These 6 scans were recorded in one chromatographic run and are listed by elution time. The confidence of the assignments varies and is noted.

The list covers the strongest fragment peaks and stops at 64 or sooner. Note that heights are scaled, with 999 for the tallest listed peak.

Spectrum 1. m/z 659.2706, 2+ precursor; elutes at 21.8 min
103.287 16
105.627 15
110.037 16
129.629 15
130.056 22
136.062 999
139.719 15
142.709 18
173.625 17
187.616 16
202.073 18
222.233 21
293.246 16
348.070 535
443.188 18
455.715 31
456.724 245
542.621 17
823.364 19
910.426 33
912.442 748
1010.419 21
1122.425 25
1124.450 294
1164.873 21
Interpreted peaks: none
Hits: unknown

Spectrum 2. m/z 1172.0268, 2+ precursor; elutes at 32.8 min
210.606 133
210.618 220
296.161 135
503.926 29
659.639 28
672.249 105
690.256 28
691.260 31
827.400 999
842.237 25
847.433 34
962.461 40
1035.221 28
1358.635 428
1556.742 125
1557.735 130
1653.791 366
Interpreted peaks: none
Hits: unassigned

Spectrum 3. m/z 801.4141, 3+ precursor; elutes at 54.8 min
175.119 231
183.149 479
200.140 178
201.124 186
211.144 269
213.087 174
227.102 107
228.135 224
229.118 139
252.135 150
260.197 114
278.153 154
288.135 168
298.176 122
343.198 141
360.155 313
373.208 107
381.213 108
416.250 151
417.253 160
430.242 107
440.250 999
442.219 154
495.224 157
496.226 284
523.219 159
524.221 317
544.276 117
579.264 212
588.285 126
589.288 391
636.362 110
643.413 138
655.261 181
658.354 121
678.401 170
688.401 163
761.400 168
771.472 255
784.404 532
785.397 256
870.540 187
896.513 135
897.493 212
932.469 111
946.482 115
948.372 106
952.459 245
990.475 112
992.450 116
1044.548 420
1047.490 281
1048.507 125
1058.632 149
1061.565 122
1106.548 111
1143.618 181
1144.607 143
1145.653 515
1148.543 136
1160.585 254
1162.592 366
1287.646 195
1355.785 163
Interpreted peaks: none
Hits: unidentified

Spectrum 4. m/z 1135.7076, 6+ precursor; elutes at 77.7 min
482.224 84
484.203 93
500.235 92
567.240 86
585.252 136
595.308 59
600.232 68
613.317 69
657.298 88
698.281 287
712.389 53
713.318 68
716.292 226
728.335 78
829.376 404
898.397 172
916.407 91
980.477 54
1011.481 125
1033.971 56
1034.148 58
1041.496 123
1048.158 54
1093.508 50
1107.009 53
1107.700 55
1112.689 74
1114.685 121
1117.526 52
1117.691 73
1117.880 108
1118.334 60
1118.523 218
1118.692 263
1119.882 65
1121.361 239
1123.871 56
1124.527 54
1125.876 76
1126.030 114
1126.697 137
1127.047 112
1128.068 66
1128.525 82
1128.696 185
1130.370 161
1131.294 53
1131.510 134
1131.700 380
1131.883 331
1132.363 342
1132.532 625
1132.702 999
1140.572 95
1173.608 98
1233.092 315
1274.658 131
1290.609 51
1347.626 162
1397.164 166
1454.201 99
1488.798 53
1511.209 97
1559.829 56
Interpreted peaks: none
Hits: none found

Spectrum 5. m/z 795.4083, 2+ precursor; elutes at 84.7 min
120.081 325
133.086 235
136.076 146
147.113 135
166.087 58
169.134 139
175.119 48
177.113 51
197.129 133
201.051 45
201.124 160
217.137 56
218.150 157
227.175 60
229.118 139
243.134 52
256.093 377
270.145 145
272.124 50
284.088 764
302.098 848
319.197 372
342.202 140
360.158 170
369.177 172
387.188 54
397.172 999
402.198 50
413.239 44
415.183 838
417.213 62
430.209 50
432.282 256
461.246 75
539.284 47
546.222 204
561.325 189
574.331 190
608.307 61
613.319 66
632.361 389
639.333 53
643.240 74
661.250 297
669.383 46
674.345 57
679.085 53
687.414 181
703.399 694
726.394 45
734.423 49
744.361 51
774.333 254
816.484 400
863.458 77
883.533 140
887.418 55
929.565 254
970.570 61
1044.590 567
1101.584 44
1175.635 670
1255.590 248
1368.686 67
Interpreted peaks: none
Hits: no peptide assigned

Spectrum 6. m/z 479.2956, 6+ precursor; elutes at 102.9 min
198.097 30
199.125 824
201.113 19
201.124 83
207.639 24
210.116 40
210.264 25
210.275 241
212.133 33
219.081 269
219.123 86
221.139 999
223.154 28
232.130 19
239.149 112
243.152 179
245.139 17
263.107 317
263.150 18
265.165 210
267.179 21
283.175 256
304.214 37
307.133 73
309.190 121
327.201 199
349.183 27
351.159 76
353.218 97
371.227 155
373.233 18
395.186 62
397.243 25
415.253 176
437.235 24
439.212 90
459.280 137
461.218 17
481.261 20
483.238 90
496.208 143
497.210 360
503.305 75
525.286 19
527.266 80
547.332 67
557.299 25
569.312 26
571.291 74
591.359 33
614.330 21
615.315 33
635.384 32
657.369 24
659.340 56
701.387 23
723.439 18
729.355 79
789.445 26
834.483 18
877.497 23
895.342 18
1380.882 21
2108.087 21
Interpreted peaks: none
Hits: no peptide assigned

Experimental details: The sample was taken from Synechocystis sp. PCC 6803 substr. GT-I. The sample: strain: PCC 6803 substrain GT-I; material: cells; medium: BG-11; setting: turbidostat photobioreactor, artificial day-night light regime, 7% CO2. Enzyme: trypsin. Mass spectrometer Q Exactive HF, fragmentation HCD.